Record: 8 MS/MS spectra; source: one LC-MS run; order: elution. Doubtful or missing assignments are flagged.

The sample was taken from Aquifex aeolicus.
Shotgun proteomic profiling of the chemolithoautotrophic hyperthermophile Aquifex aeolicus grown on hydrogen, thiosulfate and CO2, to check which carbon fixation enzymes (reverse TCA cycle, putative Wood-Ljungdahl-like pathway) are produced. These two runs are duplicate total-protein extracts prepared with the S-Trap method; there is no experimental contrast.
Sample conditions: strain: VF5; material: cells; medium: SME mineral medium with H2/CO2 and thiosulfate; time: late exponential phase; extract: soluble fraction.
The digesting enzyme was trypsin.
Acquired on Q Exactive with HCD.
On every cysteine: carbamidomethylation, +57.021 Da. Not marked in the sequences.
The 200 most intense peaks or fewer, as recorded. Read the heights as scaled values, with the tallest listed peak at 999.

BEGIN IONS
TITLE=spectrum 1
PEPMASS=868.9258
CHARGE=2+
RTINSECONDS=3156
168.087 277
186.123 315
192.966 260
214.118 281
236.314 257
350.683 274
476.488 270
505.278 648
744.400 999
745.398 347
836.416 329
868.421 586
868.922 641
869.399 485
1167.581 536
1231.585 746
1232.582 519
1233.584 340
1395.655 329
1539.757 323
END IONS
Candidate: NVKYPM[Oxidation]GADPTGQVSR as its M+1 isotope (60%); or something unlisted (40%)
Matched peaks:
ion	m/z
a2	186.12
b2	214.12
b4	505.28
y7	744.40
y7 M+1	745.40
precursor++	868.42
precursor++ M+1	868.92
y12-CH4SO	1167.58
y12	1231.59
y12 M+1	1232.58
y12 M+2	1233.58

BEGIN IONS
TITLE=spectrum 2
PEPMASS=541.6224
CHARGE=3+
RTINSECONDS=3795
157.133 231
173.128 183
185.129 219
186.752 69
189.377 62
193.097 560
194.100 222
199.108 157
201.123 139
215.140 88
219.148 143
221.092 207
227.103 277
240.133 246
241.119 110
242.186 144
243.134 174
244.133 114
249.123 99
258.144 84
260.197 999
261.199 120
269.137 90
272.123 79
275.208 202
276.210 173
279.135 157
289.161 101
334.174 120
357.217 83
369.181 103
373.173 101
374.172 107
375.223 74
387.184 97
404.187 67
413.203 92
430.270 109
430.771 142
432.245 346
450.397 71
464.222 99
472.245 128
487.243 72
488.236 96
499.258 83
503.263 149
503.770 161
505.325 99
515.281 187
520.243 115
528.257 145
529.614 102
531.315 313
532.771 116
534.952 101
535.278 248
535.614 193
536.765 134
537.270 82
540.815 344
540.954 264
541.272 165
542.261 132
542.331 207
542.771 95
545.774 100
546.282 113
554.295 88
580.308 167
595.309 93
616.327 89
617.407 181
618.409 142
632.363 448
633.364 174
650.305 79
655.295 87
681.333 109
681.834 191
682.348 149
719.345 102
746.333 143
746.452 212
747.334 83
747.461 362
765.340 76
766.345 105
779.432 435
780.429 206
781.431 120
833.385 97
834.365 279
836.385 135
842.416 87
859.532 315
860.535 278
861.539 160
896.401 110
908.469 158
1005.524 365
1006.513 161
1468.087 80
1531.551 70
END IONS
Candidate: KEEKTPEFTVGDLK as its M+2 isotope (99%)
Matched peaks:
ion	m/z
b2-H2O	240.13
b2-NH3	241.12
y2-H2O	242.19
b2	258.14
y2	260.20
y2 M+1	261.20
internal VGD	272.12
y3-H2O	357.22
b3-H2O	369.18
internal TVGD	373.17
internal PEF	374.17
y3	375.22
b3	387.18
b7-NH3++	413.20
y4	432.25
internal EEKT	488.24
y9++	503.26
b4	515.28
y5	531.32
precursor-H2O+++	534.95
precursor-NH3+++	535.28
precursor-NH3+++ M+1	535.61
b9-H2O++	536.77
b9-H2O++ M+1	537.27
precursor+++	540.95
b9++	545.77
b10++	595.31
b5	616.33
y6	632.36
y6 M+1	633.36
b12++	681.33
b12++ M+1	681.83
y12++	682.35
y7	779.43
y7 M+1	780.43
y7 M+2	781.43
b7	842.42
y8	908.47
y9	1005.52

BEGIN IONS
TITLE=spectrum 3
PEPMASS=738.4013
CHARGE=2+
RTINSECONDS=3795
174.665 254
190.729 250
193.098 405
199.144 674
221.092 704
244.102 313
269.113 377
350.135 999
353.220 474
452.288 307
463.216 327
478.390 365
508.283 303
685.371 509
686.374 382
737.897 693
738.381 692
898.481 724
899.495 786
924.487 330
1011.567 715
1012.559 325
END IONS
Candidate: GYEIINVGNNKPR as its M+2 isotope (85%); or something unlisted (15%)
Matched peaks:
ion	m/z
a2	193.10
b2	221.09
b3	350.14
b4	463.22
y6	685.37
y6 M+1	686.37
y8	898.48
y9	1011.57

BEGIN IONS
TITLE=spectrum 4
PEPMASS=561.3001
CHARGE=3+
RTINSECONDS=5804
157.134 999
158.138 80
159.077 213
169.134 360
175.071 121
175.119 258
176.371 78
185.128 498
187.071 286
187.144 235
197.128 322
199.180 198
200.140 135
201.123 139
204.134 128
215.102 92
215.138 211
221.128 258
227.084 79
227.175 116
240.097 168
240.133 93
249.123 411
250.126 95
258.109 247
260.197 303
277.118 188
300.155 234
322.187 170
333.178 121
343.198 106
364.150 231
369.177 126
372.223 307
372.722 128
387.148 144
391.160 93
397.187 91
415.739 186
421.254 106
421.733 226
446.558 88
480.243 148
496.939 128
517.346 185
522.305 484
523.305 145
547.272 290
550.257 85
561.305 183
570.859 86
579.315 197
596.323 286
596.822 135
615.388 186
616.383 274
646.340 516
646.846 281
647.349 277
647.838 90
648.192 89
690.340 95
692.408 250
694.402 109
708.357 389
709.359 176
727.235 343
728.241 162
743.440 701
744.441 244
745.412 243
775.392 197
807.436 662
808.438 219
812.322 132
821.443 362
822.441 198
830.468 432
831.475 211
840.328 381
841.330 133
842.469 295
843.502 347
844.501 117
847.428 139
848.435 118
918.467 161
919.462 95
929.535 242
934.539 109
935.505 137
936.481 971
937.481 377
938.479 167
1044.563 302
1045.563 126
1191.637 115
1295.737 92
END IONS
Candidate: SSTLTFDVSPETLKR as its M+1 isotope (99%)
Matched peaks:
ion	m/z
b2	175.07
y1	175.12
y3-NH3++	200.14
b3-H2O	258.11
internal TFD	364.15
y6++	372.22
y6++ M+1	372.72
y7++	415.74
y4	517.35
y10++	596.32
y10++ M+1	596.82
y6	743.44
y6 M+1	744.44
y7	830.47
y7 M+1	831.48
y8	929.54
y9	1044.56
y9 M+1	1045.56
y10	1191.64

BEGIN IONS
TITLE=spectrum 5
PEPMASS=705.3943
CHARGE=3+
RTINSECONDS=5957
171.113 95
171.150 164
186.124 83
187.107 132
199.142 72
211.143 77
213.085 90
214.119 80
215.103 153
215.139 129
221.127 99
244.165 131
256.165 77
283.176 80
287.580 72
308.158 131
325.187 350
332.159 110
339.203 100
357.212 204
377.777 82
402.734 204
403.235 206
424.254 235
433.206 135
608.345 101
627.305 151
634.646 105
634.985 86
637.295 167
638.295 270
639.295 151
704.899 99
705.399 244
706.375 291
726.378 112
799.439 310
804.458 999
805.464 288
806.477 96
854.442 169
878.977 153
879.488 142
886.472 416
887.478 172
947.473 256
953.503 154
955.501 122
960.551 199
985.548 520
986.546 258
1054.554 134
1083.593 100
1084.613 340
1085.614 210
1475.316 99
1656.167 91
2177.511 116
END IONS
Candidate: VGVTPGKGGTEVAGVPVFNTVK as its M+1 isotope (60%); or something unlisted (40%)
Matched peaks:
ion	m/z
b3	256.17
internal PGK	283.18
internal AGVP	325.19
b4-H2O	339.20
b4	357.21
y7++	402.73
y7++ M+1	403.24
y5	608.35
y7	804.46
y7 M+1	805.46
y18++	878.98
y9	960.55

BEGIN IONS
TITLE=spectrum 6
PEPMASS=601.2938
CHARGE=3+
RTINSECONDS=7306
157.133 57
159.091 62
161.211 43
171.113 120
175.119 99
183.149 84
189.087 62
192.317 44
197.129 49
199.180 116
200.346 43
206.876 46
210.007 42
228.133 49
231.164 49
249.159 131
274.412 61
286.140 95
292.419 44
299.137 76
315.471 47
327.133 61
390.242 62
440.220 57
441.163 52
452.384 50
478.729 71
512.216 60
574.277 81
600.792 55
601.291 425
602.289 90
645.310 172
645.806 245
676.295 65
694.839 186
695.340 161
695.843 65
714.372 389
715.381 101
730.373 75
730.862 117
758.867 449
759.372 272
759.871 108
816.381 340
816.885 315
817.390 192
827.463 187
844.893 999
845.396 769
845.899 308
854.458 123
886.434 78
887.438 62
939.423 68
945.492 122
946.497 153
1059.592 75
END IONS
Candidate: LGN[Deamidated]GAVFWGREEFYR (99%)
Precursor error: +0.7 ppm
Matched peaks:
ion	m/z
immonium W	159.09
b2	171.11
y1	175.12
internal GAV	228.13
b3	286.14
y4-NH3++	299.14
y7++	478.73
precursor+++	601.29
y9++	645.31
y9++ M+1	645.81
y10++	694.84
y10++ M+1	695.34
y10++ M+2	695.84
y12++	758.87
y12++ M+1	759.37
y12++ M+2	759.87
y13++	816.38
y13++ M+1	816.89
y13++ M+2	817.39
y14++	844.89
y14++ M+1	845.40
y14++ M+2	845.90
y7-NH3	939.42

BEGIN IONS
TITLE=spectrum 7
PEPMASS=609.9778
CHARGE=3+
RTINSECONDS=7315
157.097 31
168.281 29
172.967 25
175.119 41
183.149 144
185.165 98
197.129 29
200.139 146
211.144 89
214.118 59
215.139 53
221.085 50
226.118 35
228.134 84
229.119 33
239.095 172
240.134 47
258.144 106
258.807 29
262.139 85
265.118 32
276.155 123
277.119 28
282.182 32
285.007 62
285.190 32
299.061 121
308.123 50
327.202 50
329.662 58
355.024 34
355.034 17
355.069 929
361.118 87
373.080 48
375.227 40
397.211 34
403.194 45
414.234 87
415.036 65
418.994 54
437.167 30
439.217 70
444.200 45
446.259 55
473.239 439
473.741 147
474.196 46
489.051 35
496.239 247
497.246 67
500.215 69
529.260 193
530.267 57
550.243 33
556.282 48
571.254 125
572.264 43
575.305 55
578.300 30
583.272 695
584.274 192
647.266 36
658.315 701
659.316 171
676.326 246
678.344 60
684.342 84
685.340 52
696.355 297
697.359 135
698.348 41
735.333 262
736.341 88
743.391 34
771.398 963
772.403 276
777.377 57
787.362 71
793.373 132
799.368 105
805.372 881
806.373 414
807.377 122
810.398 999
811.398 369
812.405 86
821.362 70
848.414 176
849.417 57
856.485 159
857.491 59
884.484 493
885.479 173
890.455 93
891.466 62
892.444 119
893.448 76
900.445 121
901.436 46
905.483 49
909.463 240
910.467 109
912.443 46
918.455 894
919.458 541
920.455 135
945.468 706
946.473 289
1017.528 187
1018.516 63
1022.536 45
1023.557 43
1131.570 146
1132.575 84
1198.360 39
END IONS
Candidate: KGVEDFELVNLSGYEK as its M+1 isotope (99%)
Matched peaks:
ion	m/z
internal GV	157.10
internal NL-CO	200.14
internal VN	214.12
internal NL	228.13
internal VE	229.12
y2-H2O	258.14
y2	276.16
internal FE	277.12
b3	285.19
internal SGY	308.12
internal LVN	327.20
b6-H2O++	329.66
b4-NH3	397.21
b7++	403.19
b4	414.23
internal SGYE	437.17
y3	439.22
y4	496.24
y4 M+1	497.25
b5	529.26
b5 M+1	530.27
y5	583.27
y5 M+1	584.27
b6-H2O	658.32
b6-H2O M+1	659.32
b6	676.33
y6-H2O	678.34
y6	696.36
y6 M+1	697.36
y12-H2O++	698.35
a7	777.38
b7-H2O	787.36
y7-NH3	793.37
b7	805.37
b7 M+1	806.37
b7 M+2	807.38
y7	810.40
y7 M+1	811.40
y7 M+2	812.41
a8	890.46
a8 M+1	891.47
y8-NH3	892.44
y8-NH3 M+1	893.45
b8-H2O	900.45
b8-NH3	901.44
y8	909.46
y8 M+1	910.47
b8	918.46
b8 M+1	919.46
b8 M+2	920.46
b9	1017.53
b10	1131.57
b10 M+1	1132.58

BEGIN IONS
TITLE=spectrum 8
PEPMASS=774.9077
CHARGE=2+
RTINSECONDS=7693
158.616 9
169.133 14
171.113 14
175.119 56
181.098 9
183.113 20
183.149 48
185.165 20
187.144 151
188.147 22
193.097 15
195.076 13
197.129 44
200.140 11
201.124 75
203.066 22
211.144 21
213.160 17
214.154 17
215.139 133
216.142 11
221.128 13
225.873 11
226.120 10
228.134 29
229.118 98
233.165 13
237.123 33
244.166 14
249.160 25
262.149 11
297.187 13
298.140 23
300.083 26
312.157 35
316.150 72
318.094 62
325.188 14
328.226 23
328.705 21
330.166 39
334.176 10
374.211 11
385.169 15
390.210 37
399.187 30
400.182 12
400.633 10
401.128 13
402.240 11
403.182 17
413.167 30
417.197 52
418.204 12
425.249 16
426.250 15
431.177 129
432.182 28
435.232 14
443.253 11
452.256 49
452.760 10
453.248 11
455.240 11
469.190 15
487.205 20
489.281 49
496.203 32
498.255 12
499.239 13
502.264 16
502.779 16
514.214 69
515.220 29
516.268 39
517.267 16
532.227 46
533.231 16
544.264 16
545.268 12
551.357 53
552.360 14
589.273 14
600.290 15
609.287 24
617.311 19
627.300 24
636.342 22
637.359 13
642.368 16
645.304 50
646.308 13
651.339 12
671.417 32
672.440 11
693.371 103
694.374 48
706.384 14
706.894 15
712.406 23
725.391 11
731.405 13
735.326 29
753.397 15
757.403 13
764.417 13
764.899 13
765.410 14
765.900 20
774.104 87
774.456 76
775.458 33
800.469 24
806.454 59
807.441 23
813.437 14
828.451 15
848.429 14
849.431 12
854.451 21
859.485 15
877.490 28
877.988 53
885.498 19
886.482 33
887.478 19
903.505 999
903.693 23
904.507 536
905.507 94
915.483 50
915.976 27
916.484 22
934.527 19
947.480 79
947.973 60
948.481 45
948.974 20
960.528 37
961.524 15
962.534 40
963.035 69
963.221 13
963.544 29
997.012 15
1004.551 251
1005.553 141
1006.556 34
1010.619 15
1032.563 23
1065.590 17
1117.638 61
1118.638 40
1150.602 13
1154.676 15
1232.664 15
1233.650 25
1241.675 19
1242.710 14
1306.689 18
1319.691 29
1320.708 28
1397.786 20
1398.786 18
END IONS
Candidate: LDSDLTPLGFVQSR as its M+1 isotope (99%)
Matched peaks:
ion	m/z
internal LG	171.11
y1	175.12
internal PL-CO	183.15
internal LT-CO	187.14
internal LT-CO M+1	188.15
internal LT-H2O	197.13
internal VQ-CO	200.14
a2	201.12
internal DS	203.07
internal PL	211.14
internal LT	215.14
internal LT M+1	216.14
internal VQ	228.13
b2	229.12
y2	262.15
b3-H2O	298.14
internal DSD-H2O	300.08
internal DLT-H2O	312.16
b3	316.15
internal DSD	318.09
internal DLT	330.17
y3	390.21
a4	403.18
b4-H2O	413.17
internal SDLT	417.20
internal SDLT M+1	418.20
b4	431.18
b4 M+1	432.18
y8-H2O++	443.25
y8++	452.26
y8++ M+1	452.76
y4	489.28
y9++	502.78
a5	516.27
a5 M+1	517.27
b5	544.26
b5 M+1	545.27
a6	617.31
b6-H2O	627.30
y5	636.34
b6	645.30
b6 M+1	646.31
y12-H2O++	651.34
y6	693.37
y6 M+1	694.37
precursor-H2O++	765.41
precursor-NH3++	765.90
y7	806.45
y8-H2O	885.50
y8-NH3	886.48
y8-NH3 M+1	887.48
y8	903.51
y8 M+1	904.51
y8 M+2	905.51
y9	1004.55
y9 M+1	1005.55
y9 M+2	1006.56
y10	1117.64
y10 M+1	1118.64
y11	1232.66
y12	1319.69